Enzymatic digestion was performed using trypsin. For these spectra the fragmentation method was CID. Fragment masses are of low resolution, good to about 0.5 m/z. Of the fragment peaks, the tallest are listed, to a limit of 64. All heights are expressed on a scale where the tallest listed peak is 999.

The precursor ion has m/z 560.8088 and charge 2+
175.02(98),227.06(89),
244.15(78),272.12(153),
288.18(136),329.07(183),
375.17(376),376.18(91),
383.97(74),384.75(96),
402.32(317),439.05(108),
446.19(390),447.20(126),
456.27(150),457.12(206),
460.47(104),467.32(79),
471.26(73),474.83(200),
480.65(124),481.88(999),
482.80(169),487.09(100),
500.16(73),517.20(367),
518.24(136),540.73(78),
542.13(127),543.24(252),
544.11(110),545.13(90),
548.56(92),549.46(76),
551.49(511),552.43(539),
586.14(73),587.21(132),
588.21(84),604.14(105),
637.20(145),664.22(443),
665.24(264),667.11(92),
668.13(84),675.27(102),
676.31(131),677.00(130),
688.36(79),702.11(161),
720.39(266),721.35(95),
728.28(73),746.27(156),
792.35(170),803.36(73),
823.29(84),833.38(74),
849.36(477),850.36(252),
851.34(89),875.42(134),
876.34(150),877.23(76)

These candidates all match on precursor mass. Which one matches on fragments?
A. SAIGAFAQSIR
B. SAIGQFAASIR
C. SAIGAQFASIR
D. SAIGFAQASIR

Pick B, SAIGQFAASIR.

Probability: 99%
Interpreted peaks:
481.88  y9++
551.49  prec-H2O++
849.36  y8+
664.22  y6+
446.19  y4+
375.17  y3+
517.20  y5+
850.36  y8+ iso1
457.12  b5+
329.07  b4+
792.35  y7+
746.27  b8+
272.12  b3+
288.18  y2+
518.24  y5+ iso1
587.21  b6-NH3+
447.20  y4+ iso1
439.05  b5-H2O+
604.14  b6+
675.27  b7+
175.02  y1+
376.18  y3+ iso1
244.15  a3+
833.38  b9+
728.28  b8-H2O+
586.14  b6-H2O+
500.16  y5-NH3+